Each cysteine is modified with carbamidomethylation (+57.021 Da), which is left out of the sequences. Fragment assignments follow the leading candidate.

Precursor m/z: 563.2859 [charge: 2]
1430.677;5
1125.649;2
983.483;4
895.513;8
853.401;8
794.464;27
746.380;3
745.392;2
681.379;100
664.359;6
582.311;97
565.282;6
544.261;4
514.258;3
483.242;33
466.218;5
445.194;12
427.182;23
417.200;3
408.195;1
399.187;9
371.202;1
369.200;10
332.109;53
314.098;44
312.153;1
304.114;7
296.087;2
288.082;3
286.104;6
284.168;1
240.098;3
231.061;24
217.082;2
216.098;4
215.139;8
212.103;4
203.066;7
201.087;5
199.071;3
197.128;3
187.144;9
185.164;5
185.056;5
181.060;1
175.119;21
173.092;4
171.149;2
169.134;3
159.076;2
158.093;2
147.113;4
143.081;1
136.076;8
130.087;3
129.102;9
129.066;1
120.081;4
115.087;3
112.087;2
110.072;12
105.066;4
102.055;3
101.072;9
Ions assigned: 681.38 = y6, 582.31 = y5, 332.11 = b3, 314.10 = b3-H2O, 483.24 = y4, 794.46 = y7, 231.06 = b2, 427.18 = b4-H2O, 175.12 = y1, 110.07 = imm(H), 445.19 = b4, 369.20 = y3, 187.14 = internal-TL-CO, 215.14 = internal-TL, 895.51 = y8, 203.07 = a2, 304.11 = a3, 664.36 = y6-NH3, 565.28 = y5-NH3, 466.22 = y4-NH3, 544.26 = b5, 197.13 = internal-TL-H2O, 199.07 = internal-DT-H2O, 417.20 = a4, 217.08 = internal-DT, 112.09 = imm(R-NH3), 158.09 = y1-NH3
Proposed sequence: DDTLVVNGHR
Assignment confidence: almost certain
Molecular formula: C46H76N16O17
Calculated monoisotopic mass: 1124.5574 Da
Mass error: -0.2 ppm
Matched intensity: 79%
Bonds covered: 7 of 9
Measured neutral mass: 1124.557 Da
Residues the ladder does not order: G8-H9

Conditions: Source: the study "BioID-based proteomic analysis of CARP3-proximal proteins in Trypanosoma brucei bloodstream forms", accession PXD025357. Sample: Trypanosoma brucei. Digestion protease: trypsin. The instrument used was Q Exactive. Where isotope peaks gave a fragment's charge, it was converted to its singly charged m/z.